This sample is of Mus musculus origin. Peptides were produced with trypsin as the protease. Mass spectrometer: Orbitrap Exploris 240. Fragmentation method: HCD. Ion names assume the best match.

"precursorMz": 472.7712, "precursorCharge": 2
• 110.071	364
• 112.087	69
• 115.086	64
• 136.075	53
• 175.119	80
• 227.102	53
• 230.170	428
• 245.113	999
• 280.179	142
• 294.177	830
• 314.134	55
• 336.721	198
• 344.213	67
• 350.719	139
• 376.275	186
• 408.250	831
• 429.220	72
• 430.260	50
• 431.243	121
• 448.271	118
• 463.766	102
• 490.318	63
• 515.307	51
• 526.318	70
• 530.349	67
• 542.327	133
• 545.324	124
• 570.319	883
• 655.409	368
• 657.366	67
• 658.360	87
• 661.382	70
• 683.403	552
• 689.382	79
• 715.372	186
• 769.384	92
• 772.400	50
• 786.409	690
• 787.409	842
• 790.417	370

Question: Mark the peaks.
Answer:
112.087	imm. R-NH3
227.102	y2-H2O+
230.170	tag ion
245.113	y2+
294.177	b4++
344.213	b2+
350.719	b5++
431.243	b3+
463.766	precursor-H2O++
570.319	b4-NH3+
683.403	b5-NH3+

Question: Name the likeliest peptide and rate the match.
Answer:
1. (tmt)-GGSRLPE (0.98)

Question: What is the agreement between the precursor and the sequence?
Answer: The computed m/z is 472.7718; the error is therefore -1.2 ppm.